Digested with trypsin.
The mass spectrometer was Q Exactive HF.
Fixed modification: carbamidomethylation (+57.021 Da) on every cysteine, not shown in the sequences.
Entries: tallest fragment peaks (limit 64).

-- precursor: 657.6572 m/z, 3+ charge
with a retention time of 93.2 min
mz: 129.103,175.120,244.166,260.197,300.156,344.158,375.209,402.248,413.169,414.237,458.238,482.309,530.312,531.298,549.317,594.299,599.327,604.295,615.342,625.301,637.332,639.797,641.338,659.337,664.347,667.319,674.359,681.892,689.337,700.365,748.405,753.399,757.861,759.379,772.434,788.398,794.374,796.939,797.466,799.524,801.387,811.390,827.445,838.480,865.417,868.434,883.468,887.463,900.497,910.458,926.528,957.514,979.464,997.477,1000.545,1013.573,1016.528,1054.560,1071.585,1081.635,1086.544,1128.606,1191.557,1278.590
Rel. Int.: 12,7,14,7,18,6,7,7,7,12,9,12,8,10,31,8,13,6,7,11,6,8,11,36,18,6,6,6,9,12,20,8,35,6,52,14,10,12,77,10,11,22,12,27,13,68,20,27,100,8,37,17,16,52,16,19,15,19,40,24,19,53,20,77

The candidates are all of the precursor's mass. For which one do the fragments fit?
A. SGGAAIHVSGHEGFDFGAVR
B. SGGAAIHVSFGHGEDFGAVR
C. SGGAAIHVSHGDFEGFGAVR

The answer is A. Matched b and y ions by option: 13 for A, 11 for B and 11 for C.

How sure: 0.99
Annotation: y1 at 175.120 | b5 at 344.158 | y4 at 402.248 | y5 at 549.317 | b7 at 594.299 | y12++ at 639.797 | y6 at 664.347 | y13++ at 689.337 | y14++ at 757.861 | y8 at 868.434 | y9-H2O at 979.464 | y9 at 997.477 | y11 at 1191.557 | y12 at 1278.590